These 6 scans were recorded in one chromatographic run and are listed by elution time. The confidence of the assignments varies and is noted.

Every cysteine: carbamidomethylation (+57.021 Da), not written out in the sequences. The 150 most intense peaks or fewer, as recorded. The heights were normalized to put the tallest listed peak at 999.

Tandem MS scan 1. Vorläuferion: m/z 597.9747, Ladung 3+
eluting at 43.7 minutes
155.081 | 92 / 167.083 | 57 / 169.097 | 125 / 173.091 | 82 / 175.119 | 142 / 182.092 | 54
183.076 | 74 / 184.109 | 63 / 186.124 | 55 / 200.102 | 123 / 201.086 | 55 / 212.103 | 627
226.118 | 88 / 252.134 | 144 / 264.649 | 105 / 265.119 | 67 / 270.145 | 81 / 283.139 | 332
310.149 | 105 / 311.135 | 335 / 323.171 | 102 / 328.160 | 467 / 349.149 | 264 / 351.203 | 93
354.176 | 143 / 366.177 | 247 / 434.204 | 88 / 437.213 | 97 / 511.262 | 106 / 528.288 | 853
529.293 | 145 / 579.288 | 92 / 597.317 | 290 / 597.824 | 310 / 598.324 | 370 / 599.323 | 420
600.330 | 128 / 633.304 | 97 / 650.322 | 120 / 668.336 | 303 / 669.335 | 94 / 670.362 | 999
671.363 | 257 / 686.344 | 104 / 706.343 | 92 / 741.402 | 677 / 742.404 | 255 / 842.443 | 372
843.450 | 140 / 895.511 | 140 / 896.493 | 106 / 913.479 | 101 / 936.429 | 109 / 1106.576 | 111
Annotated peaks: 175.119 = y1; 528.288 = y5; 264.649 = y5^2; 670.362 = y7; 741.402 = y8; 842.443 = y9; 913.479 = y10; 200.102 = b2; 328.160 = b3; 668.336 = b7; 511.262 = y5-17; 1106.576 = y12-18; 182.092 = b2-18; 183.076 = b2-17; 310.149 = b3-18; 311.135 = b3-17; 579.288 = b6-18; 650.322 = b7-18; 155.081 = int. AT-18; 169.097 = int. PA; 173.091 = int. AT; 184.109 = int. PN-28; 212.103 = int. PN; 226.118 = int. QP; 252.134 = int. PAT-18; 270.145 = int. PAT; 283.139 = int. APN; 354.176 = int. APNA; 529.293 = y5 isotope; 669.335 = b7 isotope; 671.363 = y7 isotope; 742.404 = y8 isotope; 843.450 = y9 isotope
Best candidate: QAQPATAPNATAAAPNAAR
Certainty: high
Other possibilities: none in contention

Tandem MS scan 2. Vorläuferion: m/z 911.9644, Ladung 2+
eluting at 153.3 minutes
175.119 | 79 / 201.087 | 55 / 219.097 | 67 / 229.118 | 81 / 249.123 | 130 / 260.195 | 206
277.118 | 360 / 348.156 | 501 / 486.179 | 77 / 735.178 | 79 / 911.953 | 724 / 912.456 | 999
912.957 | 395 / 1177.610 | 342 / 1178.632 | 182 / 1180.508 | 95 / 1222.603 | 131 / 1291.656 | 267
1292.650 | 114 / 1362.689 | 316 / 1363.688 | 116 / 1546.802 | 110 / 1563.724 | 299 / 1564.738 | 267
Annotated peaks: 260.195 = y2; 1177.610 = y11; 1291.656 = y12; 1362.689 = y13; 1546.802 = y15; 277.118 = b2; 348.156 = b3; 1563.724 = b15; 249.123 = a2; 201.087 = int. EA; 1292.650 = y12 isotope; 1363.688 = y13 isotope; 1564.738 = b15 isotope
Best candidate: FEALANPELLEGGAELK, carrying a sodium ion in place of a proton (+21.982 Da) at an undetermined site
Certainty: low
Other possibilities: none in contention

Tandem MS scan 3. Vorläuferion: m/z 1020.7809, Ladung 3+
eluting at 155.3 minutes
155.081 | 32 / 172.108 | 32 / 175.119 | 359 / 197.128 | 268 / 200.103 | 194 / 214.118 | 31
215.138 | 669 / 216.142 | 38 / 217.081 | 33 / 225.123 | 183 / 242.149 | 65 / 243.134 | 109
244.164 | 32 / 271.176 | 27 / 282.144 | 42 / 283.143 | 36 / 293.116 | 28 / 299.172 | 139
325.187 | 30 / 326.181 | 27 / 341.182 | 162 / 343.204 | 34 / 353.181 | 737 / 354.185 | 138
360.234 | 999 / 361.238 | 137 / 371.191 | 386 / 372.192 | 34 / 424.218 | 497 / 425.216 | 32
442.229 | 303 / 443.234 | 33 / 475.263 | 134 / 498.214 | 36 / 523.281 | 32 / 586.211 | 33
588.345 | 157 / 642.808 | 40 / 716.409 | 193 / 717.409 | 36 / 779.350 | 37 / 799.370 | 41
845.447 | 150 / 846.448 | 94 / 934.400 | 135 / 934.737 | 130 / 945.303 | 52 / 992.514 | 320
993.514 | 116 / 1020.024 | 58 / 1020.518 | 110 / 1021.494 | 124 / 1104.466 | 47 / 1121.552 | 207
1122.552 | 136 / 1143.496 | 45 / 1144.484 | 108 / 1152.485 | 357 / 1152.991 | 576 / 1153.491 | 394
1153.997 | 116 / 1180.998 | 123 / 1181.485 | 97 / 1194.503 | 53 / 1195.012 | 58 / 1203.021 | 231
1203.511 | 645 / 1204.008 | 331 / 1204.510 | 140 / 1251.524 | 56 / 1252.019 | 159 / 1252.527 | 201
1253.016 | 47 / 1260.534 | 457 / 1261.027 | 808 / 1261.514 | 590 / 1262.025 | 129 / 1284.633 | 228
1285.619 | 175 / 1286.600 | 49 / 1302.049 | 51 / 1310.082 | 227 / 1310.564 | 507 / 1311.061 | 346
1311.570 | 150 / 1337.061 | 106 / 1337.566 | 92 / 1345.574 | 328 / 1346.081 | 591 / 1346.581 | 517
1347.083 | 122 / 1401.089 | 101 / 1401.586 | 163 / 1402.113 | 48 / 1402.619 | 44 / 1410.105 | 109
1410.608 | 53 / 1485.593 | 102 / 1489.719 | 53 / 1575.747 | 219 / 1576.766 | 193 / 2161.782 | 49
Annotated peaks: 175.119 = y1; 360.234 = y3; 475.263 = y4; 588.345 = y5; 716.409 = y6; 845.447 = y7; 992.514 = y8; 1121.552 = y9; 1284.633 = y10; 642.808 = y10^2; 1575.747 = y13; 1152.485 = y19^2; 1203.021 = y20^2; 1260.534 = y21^2; 1345.574 = y23^2; 243.134 = b2; 371.191 = b3; 442.229 = b4; 1485.593 = b13; 172.108 = y3-17^2; 1143.496 = y19-18^2; 1194.503 = y20-17^2; 1251.524 = y21-18^2; 1252.019 = y21-17^2; 1337.061 = y23-17^2; 1401.089 = y24-17^2; 225.123 = b2-18; 353.181 = b3-18; 424.218 = b4-18; 523.281 = b5-18; 215.138 = a2; 200.103 = int. QA; 217.081 = int. DT; 242.149 = int. IQ; 299.172 = int. QAV; 216.142 = a2 isotope; 354.185 = b3-18 isotope; 361.238 = y3 isotope; 372.192 = b3 isotope; 443.234 = b4 isotope; 717.409 = y6 isotope; 846.448 = y7 isotope; 993.514 = y8 isotope; 1122.552 = y9 isotope; 1152.991 = y19^2 isotope; 1153.491 = y19^2 2nd isotope; 1153.997 = y19^2 3rd isotope; 1195.012 = y20-17^2 isotope; 1252.527 = y21-17^2 isotope; 1261.027 = y21^2 isotope; 1337.566 = y23-17^2 isotope; 1346.081 = y23^2 isotope; 1346.581 = y23^2 2nd isotope; 1347.083 = y23^2 3rd isotope; 1401.586 = y24-17^2 isotope
Best candidate: EIQAVDTPSYDEDSGFYEFEQLDGKR with a sodium ion in place of a proton (+21.982 Da); the site is not settled
Certainty: fairly high
Other possibilities: none in contention

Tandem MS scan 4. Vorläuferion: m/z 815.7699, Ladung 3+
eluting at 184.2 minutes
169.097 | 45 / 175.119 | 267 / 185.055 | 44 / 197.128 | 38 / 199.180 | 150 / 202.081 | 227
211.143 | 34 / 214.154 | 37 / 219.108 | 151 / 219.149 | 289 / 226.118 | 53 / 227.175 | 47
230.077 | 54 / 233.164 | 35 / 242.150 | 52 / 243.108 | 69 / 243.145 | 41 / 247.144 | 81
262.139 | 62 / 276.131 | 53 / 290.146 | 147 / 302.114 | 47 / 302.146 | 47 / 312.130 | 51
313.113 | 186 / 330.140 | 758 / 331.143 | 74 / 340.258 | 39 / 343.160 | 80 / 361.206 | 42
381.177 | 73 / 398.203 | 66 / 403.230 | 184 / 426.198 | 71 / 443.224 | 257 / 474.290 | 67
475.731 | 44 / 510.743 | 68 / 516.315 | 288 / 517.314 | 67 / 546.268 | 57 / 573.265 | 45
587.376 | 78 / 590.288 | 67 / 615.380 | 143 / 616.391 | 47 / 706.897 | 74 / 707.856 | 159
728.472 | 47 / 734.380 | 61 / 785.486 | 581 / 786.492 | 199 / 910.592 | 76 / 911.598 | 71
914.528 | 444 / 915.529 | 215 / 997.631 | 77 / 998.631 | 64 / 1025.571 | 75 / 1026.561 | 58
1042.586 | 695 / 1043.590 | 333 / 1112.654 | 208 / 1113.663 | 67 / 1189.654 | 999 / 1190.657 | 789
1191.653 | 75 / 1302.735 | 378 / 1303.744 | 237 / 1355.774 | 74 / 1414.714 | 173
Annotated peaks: 262.139 = y2; 361.206 = y3; 474.290 = y4; 587.376 = y5; 910.592 = y8; 997.631 = y9; 1112.654 = y10; 247.144 = b2; 510.743 = b9^2; 546.268 = b10^2; 219.149 = a2; 911.598 = y8 isotope; 998.631 = y9 isotope; 1113.663 = y10 isotope
Best candidate: FVNKPDTM(ox)AAELDSPLLLLVDK
Certainty: fairly high
Other possibilities: none in contention

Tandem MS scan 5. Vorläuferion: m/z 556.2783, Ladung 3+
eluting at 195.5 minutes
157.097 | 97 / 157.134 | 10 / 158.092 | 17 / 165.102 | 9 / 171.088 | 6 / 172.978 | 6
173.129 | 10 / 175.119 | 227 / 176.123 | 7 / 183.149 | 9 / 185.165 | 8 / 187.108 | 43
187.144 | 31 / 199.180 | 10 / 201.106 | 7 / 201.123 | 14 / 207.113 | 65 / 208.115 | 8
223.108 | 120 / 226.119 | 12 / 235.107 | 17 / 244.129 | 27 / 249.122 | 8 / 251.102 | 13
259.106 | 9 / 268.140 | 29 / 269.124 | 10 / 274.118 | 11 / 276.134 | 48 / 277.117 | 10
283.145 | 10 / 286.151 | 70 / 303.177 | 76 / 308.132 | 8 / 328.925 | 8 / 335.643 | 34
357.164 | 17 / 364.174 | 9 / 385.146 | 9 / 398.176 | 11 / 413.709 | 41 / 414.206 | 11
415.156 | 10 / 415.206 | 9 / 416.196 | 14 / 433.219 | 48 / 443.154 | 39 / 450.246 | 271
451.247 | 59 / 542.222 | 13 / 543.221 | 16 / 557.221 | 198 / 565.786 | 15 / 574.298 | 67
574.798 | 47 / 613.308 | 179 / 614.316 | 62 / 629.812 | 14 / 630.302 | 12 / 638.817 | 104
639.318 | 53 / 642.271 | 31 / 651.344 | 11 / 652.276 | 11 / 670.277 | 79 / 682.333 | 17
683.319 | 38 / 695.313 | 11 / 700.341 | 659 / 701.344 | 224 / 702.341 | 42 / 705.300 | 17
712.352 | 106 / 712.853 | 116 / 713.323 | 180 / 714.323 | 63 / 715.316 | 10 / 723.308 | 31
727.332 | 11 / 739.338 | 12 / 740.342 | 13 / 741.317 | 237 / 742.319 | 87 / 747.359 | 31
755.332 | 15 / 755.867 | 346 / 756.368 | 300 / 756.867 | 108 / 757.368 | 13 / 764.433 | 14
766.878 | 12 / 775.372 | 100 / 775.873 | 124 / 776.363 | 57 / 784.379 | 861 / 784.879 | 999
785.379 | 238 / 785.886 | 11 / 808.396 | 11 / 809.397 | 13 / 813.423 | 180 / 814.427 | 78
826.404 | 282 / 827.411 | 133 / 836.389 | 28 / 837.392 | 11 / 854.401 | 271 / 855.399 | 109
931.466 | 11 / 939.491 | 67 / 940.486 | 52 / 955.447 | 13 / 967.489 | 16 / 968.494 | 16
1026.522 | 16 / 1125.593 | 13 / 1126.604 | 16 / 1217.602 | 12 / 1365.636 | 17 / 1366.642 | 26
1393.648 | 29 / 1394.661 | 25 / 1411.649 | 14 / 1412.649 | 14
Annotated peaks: 175.119 = y1; 303.177 = y2; 450.246 = y3; 613.308 = y4; 700.341 = y5; 813.423 = y6; 638.817 = y10^2; 712.352 = y11^2; 755.867 = y12^2; 784.379 = y13^2; 157.097 = b2; 244.129 = b3; 542.222 = b5; 670.277 = b6; 741.317 = b7; 854.401 = b8; 967.489 = b9; 158.092 = y1-17; 286.151 = y2-17; 433.219 = y3-17; 682.333 = y5-18; 683.319 = y5-17; 629.812 = y10-18^2; 630.302 = y10-17^2; 747.359 = y12-17^2; 775.372 = y13-18^2; 775.873 = y13-17^2; 226.119 = b3-18; 652.276 = b6-18; 723.308 = b7-18; 836.389 = b8-18; 713.323 = a7; 826.404 = a8; 939.491 = a9; 173.129 = int. IS-28; 201.123 = int. IS; 207.113 = int. SF-28; 223.108 = int. SY-28; 235.107 = int. SF; 251.102 = int. SY; 276.134 = int. FQ; 443.154 = int. GSFE(na); 176.123 = y1 isotope; 208.115 = int. SF-28 isotope; 451.247 = y3 isotope; 614.316 = y4 isotope; 639.318 = y10^2 isotope; 701.344 = y5 isotope; 702.341 = y5 2nd isotope; 712.853 = y11^2 isotope; 714.323 = a7 isotope; 742.319 = b7 isotope; 756.368 = y12^2 isotope; 756.867 = y12^2 2nd isotope; 757.368 = y12^2 3rd isotope; 784.879 = y13^2 isotope; 785.379 = y13^2 2nd isotope; 785.886 = y13^2 3rd isotope; 814.427 = y6 isotope; 827.411 = a8 isotope; 837.392 = b8-18 isotope; 855.399 = b8 isotope; 968.494 = b9 isotope
Best candidate: VGSFEQALISYFQR, carrying a sodium ion in place of a proton (+21.982 Da) at an undetermined site
Certainty: fairly high
Other possibilities: none in contention

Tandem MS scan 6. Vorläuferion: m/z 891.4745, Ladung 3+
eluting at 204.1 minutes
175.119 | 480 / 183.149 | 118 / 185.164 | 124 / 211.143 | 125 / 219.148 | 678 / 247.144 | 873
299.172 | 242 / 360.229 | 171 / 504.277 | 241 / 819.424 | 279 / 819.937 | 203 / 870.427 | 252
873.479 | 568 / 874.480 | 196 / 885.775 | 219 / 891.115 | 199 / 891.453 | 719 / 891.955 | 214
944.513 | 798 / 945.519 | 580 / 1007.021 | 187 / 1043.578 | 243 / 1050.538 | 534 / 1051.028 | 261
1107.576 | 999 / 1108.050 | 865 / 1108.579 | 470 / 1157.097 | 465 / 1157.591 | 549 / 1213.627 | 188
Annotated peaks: 175.119 = y1; 504.277 = y4; 873.479 = y8; 944.513 = y9; 1043.578 = y10; 1007.021 = y18^2; 1050.538 = y19^2; 1107.576 = y20^2; 1157.097 = y21^2; 1213.627 = y22^2; 247.144 = b2; 360.229 = b3; 219.148 = a2; 183.149 = int. PL-28; 211.143 = int. PL; 299.172 = int. QAV; 874.480 = y8 isotope; 945.519 = y9 isotope; 1157.591 = y21^2 isotope
Best candidate: FVLVNSEFVPLYQAVAGQLATVER, carrying a sodium ion in place of a proton (+21.982 Da) at an undetermined site
Certainty: low
Other possibilities: none in contention

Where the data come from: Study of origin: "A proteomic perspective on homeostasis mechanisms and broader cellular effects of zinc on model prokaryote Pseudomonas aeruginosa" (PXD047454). Material from Pseudomonas aeruginosa PAO1 was analysed. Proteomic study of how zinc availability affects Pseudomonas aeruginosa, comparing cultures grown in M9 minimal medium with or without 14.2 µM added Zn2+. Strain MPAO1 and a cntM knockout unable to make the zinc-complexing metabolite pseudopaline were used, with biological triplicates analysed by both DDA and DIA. Conditions of this sample: material: cells; medium: M9 minimal medium; time: 16 h (mid-log phase). Enzyme: trypsin. Instrument for these spectra: Q Exactive.